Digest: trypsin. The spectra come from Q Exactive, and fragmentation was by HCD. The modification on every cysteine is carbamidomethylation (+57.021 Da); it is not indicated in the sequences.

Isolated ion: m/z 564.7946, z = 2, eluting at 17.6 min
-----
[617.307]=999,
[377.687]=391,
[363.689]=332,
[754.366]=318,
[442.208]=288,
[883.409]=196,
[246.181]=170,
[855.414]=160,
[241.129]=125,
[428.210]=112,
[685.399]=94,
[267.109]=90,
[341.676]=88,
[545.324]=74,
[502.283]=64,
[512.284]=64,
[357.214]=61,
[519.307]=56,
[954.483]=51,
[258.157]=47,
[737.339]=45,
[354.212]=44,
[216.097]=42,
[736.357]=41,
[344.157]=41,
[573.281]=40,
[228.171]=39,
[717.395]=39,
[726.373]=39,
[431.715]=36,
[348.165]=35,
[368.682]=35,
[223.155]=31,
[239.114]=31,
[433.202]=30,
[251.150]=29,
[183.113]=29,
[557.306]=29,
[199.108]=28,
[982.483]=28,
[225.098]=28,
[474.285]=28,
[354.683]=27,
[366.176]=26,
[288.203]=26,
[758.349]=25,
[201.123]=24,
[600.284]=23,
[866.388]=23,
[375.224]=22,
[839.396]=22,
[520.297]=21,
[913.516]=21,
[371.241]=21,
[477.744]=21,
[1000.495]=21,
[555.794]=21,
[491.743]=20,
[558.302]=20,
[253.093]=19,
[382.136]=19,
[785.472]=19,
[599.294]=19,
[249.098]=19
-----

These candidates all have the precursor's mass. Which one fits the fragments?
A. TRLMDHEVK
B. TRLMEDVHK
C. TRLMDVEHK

It's A: TRLMDHEVK. b and y ion matches: 14 for A, 6 for B and 8 for C.

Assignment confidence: 0.99
Annotation: 246.181 (y2), 375.224 (y3), 512.284 (y4), 758.349 (y6), 258.157 (b2), 371.241 (b3), 502.283 (b4), 617.307 (b5), 754.366 (b6), 377.687 (b6²⁺), 883.409 (b7), 442.208 (b7²⁺), 982.483 (b8), 491.743 (b8²⁺), 228.171 (y2-H2O), 357.214 (y3-H2O), 241.129 (b2-NH3), 354.212 (b3-NH3), 599.294 (b5-H2O), 600.284 (b5-NH3), 736.357 (b6-H2O), 737.339 (b6-NH3), 368.682 (b6-H2O²⁺), 866.388 (b7-NH3), 433.202 (b7-H2O²⁺), 474.285 (a4), 726.373 (a6), 855.414 (a7), 954.483 (a8), 555.794 (p-H2O²⁺), 225.098 (internal DH-CO), 239.114 (internal HE-CO), 249.098 (internal HE-H2O), 253.093 (internal DH), 267.109 (internal HE), 348.165 (internal HEV-H2O), 366.176 (internal HEV), 382.136 (internal DHE)